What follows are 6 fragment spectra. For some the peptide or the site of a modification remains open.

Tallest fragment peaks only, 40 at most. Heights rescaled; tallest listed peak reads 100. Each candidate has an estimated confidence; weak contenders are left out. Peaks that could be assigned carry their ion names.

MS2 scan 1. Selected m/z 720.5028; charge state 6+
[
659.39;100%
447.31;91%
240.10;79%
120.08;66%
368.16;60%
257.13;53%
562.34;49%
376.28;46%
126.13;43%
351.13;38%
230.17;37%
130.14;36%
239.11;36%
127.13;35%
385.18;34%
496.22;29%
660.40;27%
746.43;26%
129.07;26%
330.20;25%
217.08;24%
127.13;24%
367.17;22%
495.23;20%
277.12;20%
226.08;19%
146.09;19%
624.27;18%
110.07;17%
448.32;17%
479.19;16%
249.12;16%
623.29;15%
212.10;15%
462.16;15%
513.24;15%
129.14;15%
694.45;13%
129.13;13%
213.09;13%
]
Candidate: no confident match
Neutral mass: 4316.973 Da

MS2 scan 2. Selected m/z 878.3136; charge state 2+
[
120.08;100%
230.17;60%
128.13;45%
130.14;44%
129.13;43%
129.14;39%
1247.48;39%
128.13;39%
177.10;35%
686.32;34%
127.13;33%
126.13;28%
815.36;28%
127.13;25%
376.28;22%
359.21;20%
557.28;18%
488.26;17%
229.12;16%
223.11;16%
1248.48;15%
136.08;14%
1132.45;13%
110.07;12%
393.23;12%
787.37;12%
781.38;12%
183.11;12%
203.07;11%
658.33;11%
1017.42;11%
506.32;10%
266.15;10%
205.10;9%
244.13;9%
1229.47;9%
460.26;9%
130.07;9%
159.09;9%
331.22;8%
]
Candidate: unassigned
Neutral mass: 1754.613 Da

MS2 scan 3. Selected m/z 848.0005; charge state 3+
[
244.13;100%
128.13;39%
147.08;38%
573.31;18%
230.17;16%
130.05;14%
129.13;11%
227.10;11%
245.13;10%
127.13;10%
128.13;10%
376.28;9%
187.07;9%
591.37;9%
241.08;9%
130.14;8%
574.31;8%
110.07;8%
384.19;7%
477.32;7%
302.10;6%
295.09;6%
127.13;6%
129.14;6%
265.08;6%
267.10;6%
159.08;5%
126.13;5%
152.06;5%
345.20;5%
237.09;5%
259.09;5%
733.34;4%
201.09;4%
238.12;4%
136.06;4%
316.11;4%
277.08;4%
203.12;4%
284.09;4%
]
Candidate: not identified
Neutral mass: 2540.980 Da

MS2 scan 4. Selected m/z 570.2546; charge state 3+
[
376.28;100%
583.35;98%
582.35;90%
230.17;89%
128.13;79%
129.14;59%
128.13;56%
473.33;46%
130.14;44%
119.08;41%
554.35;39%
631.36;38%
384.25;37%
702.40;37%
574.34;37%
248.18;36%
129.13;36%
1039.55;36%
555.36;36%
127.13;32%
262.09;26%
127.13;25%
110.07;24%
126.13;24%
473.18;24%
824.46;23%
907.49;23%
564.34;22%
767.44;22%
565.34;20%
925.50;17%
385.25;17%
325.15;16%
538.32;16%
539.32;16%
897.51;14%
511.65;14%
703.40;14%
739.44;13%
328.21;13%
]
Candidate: unidentified
Neutral mass: 1707.742 Da

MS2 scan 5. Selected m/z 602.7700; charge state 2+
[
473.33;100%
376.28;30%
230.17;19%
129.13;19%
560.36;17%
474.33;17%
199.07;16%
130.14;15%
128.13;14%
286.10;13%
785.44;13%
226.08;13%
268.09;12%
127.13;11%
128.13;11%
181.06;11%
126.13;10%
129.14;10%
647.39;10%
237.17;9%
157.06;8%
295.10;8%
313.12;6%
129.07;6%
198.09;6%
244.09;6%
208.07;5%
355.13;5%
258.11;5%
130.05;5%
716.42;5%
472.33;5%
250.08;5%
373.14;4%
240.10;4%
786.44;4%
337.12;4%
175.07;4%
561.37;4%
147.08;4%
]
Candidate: no peptide assigned
Neutral mass: 1203.525 Da

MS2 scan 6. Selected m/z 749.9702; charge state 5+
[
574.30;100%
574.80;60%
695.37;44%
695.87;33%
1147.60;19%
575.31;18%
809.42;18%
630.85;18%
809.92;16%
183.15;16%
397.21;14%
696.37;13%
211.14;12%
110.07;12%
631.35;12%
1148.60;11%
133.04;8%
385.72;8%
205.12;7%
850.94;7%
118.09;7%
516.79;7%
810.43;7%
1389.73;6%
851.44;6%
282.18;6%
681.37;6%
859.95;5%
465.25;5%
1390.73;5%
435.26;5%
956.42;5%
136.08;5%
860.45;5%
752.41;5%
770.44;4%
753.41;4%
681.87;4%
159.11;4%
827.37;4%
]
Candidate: unknown
Neutral mass: 3744.815 Da

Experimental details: The sample was sourced from Mus musculus. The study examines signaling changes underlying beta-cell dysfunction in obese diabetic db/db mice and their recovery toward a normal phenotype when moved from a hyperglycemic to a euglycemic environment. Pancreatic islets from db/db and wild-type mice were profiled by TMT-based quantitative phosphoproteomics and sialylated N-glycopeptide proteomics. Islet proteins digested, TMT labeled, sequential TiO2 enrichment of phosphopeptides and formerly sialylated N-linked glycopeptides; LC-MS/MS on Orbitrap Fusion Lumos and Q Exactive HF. Fragment m/z values are accurate only to about 0.5.